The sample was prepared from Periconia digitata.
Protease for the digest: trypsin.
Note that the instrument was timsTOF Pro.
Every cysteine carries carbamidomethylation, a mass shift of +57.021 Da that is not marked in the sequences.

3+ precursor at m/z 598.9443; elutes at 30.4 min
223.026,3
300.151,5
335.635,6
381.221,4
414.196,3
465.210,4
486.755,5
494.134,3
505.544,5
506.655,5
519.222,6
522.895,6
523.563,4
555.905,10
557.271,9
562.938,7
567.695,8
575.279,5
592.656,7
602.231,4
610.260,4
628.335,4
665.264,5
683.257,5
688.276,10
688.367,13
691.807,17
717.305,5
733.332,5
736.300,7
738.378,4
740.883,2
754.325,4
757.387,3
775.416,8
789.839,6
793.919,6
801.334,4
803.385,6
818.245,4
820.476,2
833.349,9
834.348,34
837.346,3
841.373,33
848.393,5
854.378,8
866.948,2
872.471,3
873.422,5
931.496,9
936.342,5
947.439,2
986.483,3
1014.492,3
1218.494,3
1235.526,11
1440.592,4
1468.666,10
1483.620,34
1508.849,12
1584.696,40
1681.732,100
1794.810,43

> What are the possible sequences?
#1 LPTTFQCLFCNHEK | confident

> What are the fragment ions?
y6	834.348
y7	947.439
y9	1235.526
y10^2	691.807
y11	1483.620
y12	1584.696
y13	1681.732
y13^2	841.373
b6	688.367
b7	848.393
y5-17^2	335.635
y7-18^2	465.210
y9-17	1218.494
y11-18^2	733.332
int(PTTFQ)	575.279

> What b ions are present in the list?
b6 and b7.

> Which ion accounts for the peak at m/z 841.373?
The ion at m/z 841.373 is y13^2, corresponding to the last 13 residues (PTTFQCLFCNHEK), charge 2+.